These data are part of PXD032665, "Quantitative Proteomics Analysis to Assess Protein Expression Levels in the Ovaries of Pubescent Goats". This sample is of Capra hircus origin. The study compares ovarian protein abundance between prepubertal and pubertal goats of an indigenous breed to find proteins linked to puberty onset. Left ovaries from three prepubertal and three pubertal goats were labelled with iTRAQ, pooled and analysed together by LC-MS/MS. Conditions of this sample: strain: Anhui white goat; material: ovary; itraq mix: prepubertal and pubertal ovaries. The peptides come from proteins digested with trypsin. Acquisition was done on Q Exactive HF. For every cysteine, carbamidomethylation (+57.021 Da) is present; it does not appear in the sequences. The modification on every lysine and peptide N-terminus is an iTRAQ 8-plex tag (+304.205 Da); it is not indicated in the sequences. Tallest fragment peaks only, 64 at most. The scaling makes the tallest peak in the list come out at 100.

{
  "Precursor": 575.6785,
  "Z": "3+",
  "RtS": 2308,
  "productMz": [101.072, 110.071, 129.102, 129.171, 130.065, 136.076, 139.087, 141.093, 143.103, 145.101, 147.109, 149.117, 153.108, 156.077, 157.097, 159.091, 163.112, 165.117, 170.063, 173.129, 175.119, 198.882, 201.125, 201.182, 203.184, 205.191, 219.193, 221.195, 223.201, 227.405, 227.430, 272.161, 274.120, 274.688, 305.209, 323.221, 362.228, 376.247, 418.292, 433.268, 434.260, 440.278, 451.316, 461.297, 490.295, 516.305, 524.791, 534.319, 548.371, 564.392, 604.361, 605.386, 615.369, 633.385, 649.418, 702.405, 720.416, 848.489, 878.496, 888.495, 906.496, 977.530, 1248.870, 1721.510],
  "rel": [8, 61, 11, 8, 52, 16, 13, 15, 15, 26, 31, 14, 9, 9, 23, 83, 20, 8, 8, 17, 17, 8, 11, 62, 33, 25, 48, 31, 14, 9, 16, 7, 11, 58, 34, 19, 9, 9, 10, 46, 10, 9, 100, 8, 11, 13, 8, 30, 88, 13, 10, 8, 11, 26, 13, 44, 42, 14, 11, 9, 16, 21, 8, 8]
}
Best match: QTVSWAVTPK, secure, 99%
Mods: only the fixed ones
Molecular formula: C65[13C]14H129N19[15N]2O21
Calculated monoisotopic mass: 1724.0082 Da
Precursor mass error: +3.2 ppm
Explained intensity: 47%
Residues whose order the peaks leave open: none
Peak identities: 101.072 Imm-Q, 159.091 Imm-W, 272.161 internal AVT, 274.120 internal SW, 274.688 y2(2+), 305.209 tag ion, 433.268 b1, 451.316 y1, 516.305 b2-H2O, 534.319 b2, 548.371 y2, 605.386 a3, 615.369 b3-H2O, 633.385 b3, 649.418 y3, 702.405 b4-H2O, 720.416 b4, 878.496 a5, 888.495 b5-H2O, 906.496 b5, 977.530 b6